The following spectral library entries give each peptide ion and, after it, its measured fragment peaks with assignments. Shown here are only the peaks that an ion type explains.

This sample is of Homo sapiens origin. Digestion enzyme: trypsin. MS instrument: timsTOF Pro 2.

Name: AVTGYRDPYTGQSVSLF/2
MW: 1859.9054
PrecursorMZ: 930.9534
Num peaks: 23
366.199 8 y3
552.306 19 y5
562.773 10 b10++
648.344 22 b6
737.386 14 y7
739.362 16 b14-H2O++
763.368 36 b7
782.871 26 b15-H2O++
838.423 15 y8
922.461 14 precursor-NH3++
1023.487 47 b9
1124.533 44 b10
1181.550 14 b11
1309.621 86 b12
1378.634 100 b13-H2O
1396.654 38 b13
1467.712 18 a14
1495.714 43 b14
1565.738 90 b15-NH3
1582.752 59 b15
1677.812 50 b16-H2O
1690.810 16 y15
1695.817 22 b16
Confidence: 99%